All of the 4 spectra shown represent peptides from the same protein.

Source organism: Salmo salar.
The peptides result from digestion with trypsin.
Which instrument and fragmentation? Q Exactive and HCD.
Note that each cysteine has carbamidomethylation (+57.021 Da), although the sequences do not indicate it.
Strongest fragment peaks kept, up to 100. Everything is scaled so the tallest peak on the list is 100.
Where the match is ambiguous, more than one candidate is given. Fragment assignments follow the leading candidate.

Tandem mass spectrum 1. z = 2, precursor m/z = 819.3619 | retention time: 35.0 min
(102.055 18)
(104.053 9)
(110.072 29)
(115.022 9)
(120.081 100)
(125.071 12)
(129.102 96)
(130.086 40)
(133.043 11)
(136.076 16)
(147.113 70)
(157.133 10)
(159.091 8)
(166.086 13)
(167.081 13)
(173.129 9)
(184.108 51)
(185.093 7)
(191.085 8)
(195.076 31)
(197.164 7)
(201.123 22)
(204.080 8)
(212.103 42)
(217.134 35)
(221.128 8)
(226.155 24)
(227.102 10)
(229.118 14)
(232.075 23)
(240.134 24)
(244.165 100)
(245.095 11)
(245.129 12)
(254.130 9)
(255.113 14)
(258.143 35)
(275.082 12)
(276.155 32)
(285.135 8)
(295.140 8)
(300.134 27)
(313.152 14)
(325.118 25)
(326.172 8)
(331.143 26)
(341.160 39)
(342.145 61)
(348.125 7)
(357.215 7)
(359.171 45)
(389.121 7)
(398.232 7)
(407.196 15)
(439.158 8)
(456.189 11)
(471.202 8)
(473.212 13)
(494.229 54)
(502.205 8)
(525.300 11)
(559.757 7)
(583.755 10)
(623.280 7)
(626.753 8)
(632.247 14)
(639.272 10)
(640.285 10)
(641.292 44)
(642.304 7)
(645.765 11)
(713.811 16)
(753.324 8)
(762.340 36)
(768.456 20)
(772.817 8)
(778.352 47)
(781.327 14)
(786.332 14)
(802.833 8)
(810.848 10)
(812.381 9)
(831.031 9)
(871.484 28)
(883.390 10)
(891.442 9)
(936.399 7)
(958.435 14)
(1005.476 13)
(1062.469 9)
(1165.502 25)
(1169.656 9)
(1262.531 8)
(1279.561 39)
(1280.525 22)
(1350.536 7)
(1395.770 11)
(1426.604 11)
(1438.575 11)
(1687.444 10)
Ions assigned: 147.11 is y1 +K | 276.16 is y2 +E | 407.20 is y3 +M | 494.23 is y4 +S | 641.29 is y5 +F | 778.35 is y6 +H | 891.44 is y7 +L | 1005.48 is y8 +N | 1165.50 is y9 +C | 1279.56 is y10 +N | 640.29 is y10^2+ | 1426.60 is y11 +F | 713.81 is y11^2+ | 762.34 is y12^2+ +P | 212.10 is b2 +NP | 359.17 is b3 +F | 473.21 is b4 +N | 129.10 is y1-H2O | 130.09 is y1-NH3 | 258.14 is y2-H2O | 623.28 is y5-H2O | 1262.53 is y10-NH3 | 753.32 is y12-H2O^2+ | 195.08 is b2-NH3 | 341.16 is b3-H2O | 342.15 is b3-NH3 | 456.19 is b4-NH3 | 184.11 is a2 | 810.85 is parent-NH3^2+ | 217.13 is internal PF-CO | 245.13 is internal PF | 275.08 is internal NC | 285.14 is internal HF | 348.13 is internal SME | 389.12 is internal NCN | 502.21 is internal NCNL | 102.06 is imm(E) | 104.05 is imm(M) | 110.07 is imm(H) | 120.08 is imm(F) | 133.04 is imm(C(cam))
Suggested sequence: NPFNCNLHFSMEK
Match probability: 99%
Could also be: none
Probably co-isolated: KVELSNSIPSQLVPK (2+, m/z 819.97): 244.17 is y2 | 357.22 is b3 | 768.46 is y7 | 871.48 is b8 | 1169.66 is y11

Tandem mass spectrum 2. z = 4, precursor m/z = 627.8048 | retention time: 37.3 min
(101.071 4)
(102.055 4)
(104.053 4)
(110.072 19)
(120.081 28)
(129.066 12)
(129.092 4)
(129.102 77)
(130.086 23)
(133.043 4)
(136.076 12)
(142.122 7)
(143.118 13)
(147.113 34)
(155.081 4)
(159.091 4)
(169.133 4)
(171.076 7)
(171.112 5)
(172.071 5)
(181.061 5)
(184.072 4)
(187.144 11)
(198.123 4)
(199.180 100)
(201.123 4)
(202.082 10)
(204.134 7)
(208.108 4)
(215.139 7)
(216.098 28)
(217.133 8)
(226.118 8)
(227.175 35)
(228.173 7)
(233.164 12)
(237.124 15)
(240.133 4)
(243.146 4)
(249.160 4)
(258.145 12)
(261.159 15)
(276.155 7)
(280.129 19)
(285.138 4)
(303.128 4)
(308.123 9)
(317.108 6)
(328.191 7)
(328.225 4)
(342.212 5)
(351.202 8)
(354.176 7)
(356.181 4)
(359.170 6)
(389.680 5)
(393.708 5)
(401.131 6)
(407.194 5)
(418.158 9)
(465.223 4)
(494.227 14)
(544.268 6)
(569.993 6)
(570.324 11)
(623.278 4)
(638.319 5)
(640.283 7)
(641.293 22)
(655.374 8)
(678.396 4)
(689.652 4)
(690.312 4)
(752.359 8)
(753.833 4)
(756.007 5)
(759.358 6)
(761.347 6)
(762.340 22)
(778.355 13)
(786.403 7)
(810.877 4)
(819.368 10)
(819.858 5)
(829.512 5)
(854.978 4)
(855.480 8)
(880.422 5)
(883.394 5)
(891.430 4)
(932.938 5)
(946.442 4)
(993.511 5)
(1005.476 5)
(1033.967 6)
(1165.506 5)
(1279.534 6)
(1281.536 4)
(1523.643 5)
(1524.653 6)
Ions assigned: 147.11 is y1 +K | 276.16 is y2 +E | 407.19 is y3 +M | 494.23 is y4 +S | 641.29 is y5 +F | 778.36 is y6 +H | 389.68 is y6^2+ | 891.43 is y7 +L | 1005.48 is y8 +N | 1165.51 is y9 +C | 1279.53 is y10 +N | 640.28 is y10^2+ | 762.34 is y12^2+ +PF | 819.37 is y13^2+ +N | 883.39 is y14^2+ +K | 932.94 is y15^2+ +V | 1033.97 is y17^2+ +SD | 689.65 is y17^3+ | 761.35 is y19^3+ +TN | 227.18 is b2 +IL | 328.23 is b3 +T | 752.36 is b13^2+ | 129.10 is y1-H2O | 130.09 is y1-NH3 | 258.15 is y2-H2O | 623.28 is y5-H2O | 753.83 is y12-NH3^2+ | 199.18 is a2 | 184.07 is internal NS-H2O | 187.14 is internal LT-CO | 202.08 is internal NS | 215.14 is internal LT | 216.10 is internal TN | 243.15 is internal KN | 303.13 is internal TNS | 317.11 is internal NSD | 342.21 is internal VKN | 359.17 is internal NPF | 418.16 is internal TNSD | 102.06 is imm(E) | 104.05 is imm(M) | 110.07 is imm(H) | 120.08 is imm(F) | 133.04 is imm(C(cam))
Suggested sequence: ILTNSDVKNPFNCNLHFSMEK
Match probability: 99%
Could also be: none

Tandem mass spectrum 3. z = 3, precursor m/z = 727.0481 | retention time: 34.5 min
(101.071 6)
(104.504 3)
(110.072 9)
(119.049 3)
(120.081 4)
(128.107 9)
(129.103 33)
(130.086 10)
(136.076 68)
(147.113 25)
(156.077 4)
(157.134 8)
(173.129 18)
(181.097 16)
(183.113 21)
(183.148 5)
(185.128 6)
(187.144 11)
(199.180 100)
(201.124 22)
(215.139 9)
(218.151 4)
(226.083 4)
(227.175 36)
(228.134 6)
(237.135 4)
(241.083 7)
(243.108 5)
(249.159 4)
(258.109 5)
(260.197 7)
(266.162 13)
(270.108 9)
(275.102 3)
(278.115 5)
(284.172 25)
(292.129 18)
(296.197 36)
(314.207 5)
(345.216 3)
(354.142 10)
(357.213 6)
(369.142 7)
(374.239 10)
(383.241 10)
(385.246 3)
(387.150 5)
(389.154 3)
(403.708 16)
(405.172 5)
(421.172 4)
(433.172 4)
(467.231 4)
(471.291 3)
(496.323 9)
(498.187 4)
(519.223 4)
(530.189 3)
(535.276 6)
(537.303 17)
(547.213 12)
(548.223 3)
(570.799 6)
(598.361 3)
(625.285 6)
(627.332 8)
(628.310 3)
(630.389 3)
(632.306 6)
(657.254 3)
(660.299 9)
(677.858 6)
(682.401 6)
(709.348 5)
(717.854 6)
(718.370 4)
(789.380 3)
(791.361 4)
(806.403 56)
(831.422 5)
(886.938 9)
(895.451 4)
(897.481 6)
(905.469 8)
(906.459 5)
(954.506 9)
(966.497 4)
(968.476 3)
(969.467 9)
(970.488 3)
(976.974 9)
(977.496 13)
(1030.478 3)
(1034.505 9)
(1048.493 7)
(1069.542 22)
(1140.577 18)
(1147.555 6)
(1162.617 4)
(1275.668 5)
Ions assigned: 147.11 is y1 +K | 260.20 is y2 +I | 374.24 is y3 +N | 537.30 is y4 +Y | 709.35 is y6 +GD | 806.40 is y7 +P | 403.71 is y7^2+ | 905.47 is y8 +V | 1034.51 is y9 +E | 1162.62 is y10 +K | 831.42 is y14^2+ | 895.45 is y15^2+ +Q | 976.97 is y16^2+ +Y | 227.18 is b2 +LL | 129.10 is y1-H2O | 130.09 is y1-NH3 | 357.21 is y3-NH3 | 789.38 is y7-NH3 | 886.94 is y15-NH3^2+ | 968.48 is y16-NH3^2+ | 199.18 is a2 | 270.11 is internal PGD | 369.14 is internal QEE-H2O | 387.15 is internal QEE | 421.17 is internal YQE | 433.17 is internal PGDY | 547.21 is internal PGDYN | 660.30 is internal PGDYNI | 101.07 is imm(Q) | 136.08 is imm(Y)
Suggested sequence: LLYQEEQLKEVPGDYNIK
Match probability: 99%
Could also be: none

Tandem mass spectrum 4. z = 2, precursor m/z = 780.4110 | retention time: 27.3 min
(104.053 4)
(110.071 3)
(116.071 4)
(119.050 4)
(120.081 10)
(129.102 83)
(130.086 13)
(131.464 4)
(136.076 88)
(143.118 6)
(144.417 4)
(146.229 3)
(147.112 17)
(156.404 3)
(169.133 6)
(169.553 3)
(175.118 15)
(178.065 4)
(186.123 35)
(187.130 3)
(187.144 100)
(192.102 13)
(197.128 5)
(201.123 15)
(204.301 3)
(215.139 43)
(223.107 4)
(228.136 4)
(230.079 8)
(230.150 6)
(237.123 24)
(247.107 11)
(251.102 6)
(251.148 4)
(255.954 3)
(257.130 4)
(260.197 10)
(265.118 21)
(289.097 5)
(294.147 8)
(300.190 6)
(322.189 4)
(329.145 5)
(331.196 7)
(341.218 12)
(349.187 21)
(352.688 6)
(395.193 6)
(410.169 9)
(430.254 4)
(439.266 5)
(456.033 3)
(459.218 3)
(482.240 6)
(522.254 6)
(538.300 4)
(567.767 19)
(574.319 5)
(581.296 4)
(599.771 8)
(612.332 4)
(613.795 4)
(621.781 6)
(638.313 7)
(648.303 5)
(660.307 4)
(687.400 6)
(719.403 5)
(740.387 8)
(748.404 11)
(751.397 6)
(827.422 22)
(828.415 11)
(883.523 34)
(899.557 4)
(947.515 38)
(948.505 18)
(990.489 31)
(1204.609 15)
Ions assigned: 147.11 is y1 +K | 294.15 is y2 +M(+15.99) | 395.19 is y3 +T | 581.30 is y5 +SV | 638.31 is y6 +G | 751.40 is y7 +L | 947.52 is y9 +PV | 265.12 is b2 +YT | 129.10 is y1-H2O | 130.09 is y1-NH3 | 230.15 is y2-CH4SO | 331.20 is y3-CH4SO | 574.32 is y6-CH4SO | 687.40 is y7-CH4SO | 883.52 is y9-CH4SO | 247.11 is b2-H2O | 410.17 is b3-H2O | 237.12 is a2 | 748.40 is parent-CH4SO^2+ | 349.19 is internal YGK | 104.05 is imm(M) | 136.08 is imm(Y)
Suggested sequence: YTYGKPVLGSVTM(+15.99)K
Match probability: 99%
Could also be: none

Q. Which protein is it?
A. Alpha-2-macroglobulin (LOC106580937, A0ABM3DLD8).